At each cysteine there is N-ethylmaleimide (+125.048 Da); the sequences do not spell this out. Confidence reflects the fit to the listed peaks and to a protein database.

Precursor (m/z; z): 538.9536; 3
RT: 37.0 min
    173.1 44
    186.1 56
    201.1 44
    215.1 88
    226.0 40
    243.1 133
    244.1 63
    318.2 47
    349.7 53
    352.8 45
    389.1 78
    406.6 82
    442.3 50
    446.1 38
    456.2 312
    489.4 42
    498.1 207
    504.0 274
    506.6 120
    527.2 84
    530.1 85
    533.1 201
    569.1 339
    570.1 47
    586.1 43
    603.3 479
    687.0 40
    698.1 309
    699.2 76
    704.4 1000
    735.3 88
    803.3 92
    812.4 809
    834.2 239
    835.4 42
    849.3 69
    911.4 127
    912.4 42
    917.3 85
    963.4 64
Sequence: RDALLENVTVDANGK [99%]
Molecular formula: C67H115N21O25 | Calculated monoisotopic mass: 1613.8373 Da | Bonds covered: 9 of 14 | Neutral mass: 1613.839 Da
Annotation: {"y3": 318.2, "b6++": 349.7, "y7++": 352.8, "y4": 389.1, "b7++": 406.6, "b4 or b8++": 456.2, "b9-H2O++ or b9-NH3++": 498.1, "y5": 504.0, "b9++": 506.6, "precursor-H2O+++": 533.1, "b5": 569.1, "b5 13C": 570.1, "y6-NH3": 586.1, "y6": 603.3, "b6": 698.1, "b6 13C": 699.2, "y7": 704.4, "b14++": 735.3, "y8": 803.3, "b7": 812.4, "b8": 911.4, "b8 13C": 912.4, "y9": 917.3}

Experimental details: The digest was prepared with trypsin. Precursors were fragmented using HCD; instrument: Orbitrap Fusion Lumos. MS2 resolution: low (0.5 m/z tolerance).